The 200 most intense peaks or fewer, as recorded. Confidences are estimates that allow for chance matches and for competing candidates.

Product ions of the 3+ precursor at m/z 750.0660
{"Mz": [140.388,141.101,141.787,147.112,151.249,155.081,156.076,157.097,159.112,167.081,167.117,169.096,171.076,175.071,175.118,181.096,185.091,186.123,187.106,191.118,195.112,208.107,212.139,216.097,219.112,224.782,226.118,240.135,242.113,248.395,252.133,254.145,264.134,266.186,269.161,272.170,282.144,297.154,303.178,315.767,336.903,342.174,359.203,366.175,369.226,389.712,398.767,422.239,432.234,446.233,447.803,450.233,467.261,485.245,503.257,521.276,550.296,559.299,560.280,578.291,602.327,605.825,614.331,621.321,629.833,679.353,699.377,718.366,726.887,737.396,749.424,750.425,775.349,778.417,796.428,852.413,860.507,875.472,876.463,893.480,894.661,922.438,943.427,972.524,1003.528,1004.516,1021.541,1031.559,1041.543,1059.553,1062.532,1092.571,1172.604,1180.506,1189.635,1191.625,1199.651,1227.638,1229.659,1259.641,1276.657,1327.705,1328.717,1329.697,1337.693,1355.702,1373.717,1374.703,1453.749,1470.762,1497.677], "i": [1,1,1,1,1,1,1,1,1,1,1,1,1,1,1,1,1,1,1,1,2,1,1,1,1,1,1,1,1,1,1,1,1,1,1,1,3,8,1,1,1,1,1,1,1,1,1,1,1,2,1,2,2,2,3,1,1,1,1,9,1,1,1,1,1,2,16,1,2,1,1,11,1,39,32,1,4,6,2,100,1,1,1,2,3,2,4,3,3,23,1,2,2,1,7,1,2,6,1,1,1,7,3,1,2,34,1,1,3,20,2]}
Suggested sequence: SSGPRPPVPPSPAQPPPGVSPSR [firm]
Molecular formula: C99H158N30O30 | Calculated monoisotopic mass: 2247.1760 Da | Matched intensity: 92% | Cleavages seen: 16 of 22 | From protein: Adapter molecule crk (CRK, P46108) | Residues: 64-86 | Protein's organism: Homo sapiens | Peptide ends: one end was not made by the enzyme
Peak labels:
- 141.101: int(PA-CO)
- 155.081: int(GP)
- 157.097: int(GV)
- 159.112: int(VS-CO)
- 167.081: int(PS-H2O)
- 167.117: int(PP-CO)
- 169.096: int(PA)
- 175.071: b2
- 175.118: y1
- 185.091: int(PS)
- 187.106: int(VS)
- 195.112: int(PP)
- 226.118: int(QP)
- 242.113: int(SGP)
- 252.133: int(PPG)
- 264.134: int(PPS-H2O)
- 282.144: int(PPS)
- 297.154: int(PAQ)
- 342.174: y3-NH3
- 359.203: y3
- 389.712: b8 2+
- 446.233: y4
- 450.233: int(PPSPA)
- 485.245: b5
- 521.276: b11-H2O 2+
- 578.291: int(PPSPAQ)
- 602.327: y6
- 614.331: b13 2+
- 629.833: y13-H2O 2+
- 679.353: b7
- 699.377: y7
- 718.366: b15-NH3 2+
- 726.887: b15 2+
- 750.425: a8
- 778.417: b8
- 796.428: y8
- 875.472: b9
- 876.463: y9-NH3
- 893.480: y9
- 972.524: b10
- 1003.528: y10-H2O
- 1004.516: y10-NH3
- 1021.541: y10
- 1031.559: a11
- 1041.543: b11-H2O
- 1059.553: b11
- 1092.571: y11
- 1172.604: y12-NH3
- 1189.635: y12
- 1199.651: a13
- 1227.638: b13
- 1259.641: y13-NH3
- 1276.657: y13
- 1327.705: a14
- 1328.717: a14 13C
- 1337.693: b14-H2O
- 1355.702: b14
- 1373.717: y14
- 1453.749: y15-NH3
- 1470.762: y15

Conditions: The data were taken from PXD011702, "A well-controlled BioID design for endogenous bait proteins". Species of origin: Homo sapiens. Experimental condition: strain: HCT116; material: cells; treatment: doxorubicin and biotin; dose: doxorubicin 1 µM; biotin 50 µM; time: 24 h; medium: McCoy's 5A with dialyzed FBS; extract: streptavidin enrichment of biotinylated proteins. The digesting enzyme was trypsin. Spectra from Q Exactive. Note that fragments of known charge are reported as if singly charged.